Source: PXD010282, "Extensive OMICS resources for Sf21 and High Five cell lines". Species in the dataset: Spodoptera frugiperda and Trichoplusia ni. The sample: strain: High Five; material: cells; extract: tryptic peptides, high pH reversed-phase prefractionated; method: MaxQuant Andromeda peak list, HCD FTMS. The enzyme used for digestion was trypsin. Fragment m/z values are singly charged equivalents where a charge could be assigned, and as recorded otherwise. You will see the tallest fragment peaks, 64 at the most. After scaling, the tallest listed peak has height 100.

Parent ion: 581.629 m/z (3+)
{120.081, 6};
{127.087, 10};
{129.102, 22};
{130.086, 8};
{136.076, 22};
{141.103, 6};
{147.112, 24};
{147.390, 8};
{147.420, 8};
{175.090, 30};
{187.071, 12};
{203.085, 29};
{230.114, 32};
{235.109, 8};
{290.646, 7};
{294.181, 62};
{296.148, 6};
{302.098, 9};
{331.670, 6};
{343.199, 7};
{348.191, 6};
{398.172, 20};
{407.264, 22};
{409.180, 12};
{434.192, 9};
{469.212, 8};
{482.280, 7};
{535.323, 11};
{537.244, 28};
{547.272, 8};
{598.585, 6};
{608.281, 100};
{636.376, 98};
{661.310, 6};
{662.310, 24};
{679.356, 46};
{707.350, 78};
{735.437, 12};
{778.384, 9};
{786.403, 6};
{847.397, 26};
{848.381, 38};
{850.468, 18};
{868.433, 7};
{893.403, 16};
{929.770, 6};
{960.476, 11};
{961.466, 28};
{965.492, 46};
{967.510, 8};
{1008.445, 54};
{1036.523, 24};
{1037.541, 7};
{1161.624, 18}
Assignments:
  147.112 y1
  294.181 y2
  407.264 y3
  535.323 y4
  636.376 y5
  735.437 y6
  850.468 y7
  965.492 y8
  1036.523 y9
  409.180 b4
  537.244 b5
  608.281 b6
  707.350 b7
  778.384 b8
  893.403 b9
  1008.445 b10
  129.102 y1-18
  130.086 y1-17
  679.356 a7
  187.071 AD internal
  230.114 TQ internal
  302.098 ADD internal
  343.199 TQI internal
  120.081 immonium F
Peptide: DGVHQAVADDVTQIFK
Confidence in the match: 99%
Modified residues: none; Molecular formula: C76H119N21O26; Intensity explained: 66%